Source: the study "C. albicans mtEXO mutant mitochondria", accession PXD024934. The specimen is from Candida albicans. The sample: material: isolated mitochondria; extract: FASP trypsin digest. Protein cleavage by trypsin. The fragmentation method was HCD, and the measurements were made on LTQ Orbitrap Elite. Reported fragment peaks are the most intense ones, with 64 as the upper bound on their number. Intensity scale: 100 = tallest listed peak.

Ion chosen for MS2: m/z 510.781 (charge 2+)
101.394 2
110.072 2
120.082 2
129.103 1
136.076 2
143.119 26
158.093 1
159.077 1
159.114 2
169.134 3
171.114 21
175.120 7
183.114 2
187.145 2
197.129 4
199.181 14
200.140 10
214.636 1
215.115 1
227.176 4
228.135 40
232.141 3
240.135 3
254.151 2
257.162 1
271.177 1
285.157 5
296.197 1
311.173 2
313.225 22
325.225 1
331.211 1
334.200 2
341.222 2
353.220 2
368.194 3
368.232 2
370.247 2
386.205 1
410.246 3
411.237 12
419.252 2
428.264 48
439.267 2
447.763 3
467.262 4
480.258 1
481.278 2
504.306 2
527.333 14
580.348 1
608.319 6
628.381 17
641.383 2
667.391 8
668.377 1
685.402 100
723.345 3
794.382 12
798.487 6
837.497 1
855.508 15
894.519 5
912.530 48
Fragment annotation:
y1	175.120
y4	480.258
y6	608.319
y7	723.345
y8	794.382
b2	227.176
y1-NH3	158.093
a2	199.181
immonium F	120.082
Proposed peptide: LIADGAASFR
Confidence: 90%
Modified residues: none | Monoisotopic mass: 1019.5400 Da | Explained intensity: 10% | Organism: Candida albicans | Stretches of unproven order: G5-A6, A7-F9